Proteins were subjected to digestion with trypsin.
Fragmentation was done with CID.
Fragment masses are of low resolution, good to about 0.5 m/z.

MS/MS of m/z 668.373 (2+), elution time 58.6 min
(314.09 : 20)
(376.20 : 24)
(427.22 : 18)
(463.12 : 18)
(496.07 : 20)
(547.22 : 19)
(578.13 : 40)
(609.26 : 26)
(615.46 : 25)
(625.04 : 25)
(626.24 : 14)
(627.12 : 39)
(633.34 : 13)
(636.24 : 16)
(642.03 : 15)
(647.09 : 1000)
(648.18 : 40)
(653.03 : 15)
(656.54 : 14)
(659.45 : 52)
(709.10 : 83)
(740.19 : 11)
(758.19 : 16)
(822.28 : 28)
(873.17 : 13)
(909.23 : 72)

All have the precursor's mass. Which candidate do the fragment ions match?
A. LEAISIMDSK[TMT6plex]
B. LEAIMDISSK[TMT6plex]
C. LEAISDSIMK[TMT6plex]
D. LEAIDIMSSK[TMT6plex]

Answer: A

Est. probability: 99%
Fragment annotation: 314.09: b3, 376.20: y1, 578.13: y3, 609.26: b6-H2O, 627.12: b6, 709.10: y4, 822.28: y5, 909.23: y6